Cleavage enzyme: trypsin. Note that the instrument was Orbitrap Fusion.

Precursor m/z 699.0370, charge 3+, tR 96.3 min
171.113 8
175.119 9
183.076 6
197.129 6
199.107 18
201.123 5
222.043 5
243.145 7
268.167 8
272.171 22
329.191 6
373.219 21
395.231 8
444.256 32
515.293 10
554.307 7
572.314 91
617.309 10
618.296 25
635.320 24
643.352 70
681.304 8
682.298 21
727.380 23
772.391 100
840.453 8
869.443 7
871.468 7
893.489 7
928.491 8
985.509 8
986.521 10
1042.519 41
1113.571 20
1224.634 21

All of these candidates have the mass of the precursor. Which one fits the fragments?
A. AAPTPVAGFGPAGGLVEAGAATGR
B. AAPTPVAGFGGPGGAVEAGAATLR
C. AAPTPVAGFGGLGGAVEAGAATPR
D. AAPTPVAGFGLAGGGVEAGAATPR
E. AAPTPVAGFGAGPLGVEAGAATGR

The answer is D. b and y ions with a match: 3 for A, 4 for B, 12 for C, 15 for D and 3 for E.

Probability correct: 99%
Peak identities:
ion	m/z
y1 +R	175.119
y2 +P	272.171
y3 +T	373.219
y4 +A	444.256
y5 +A	515.293
y6 +G	572.314
y7 +A	643.352
y8 +E	772.391
y9 +V	871.468
y10 +G	928.491
y11 +G	985.509
y12 +G	1042.519
y13 +A	1113.571
b10	869.443
b15	1224.634
y6-H2O	554.307
int. VA	171.113
int. PV	197.129
int. PT	199.107
int. PVA	268.167
int. PTPV	395.231
y11 isotope	986.521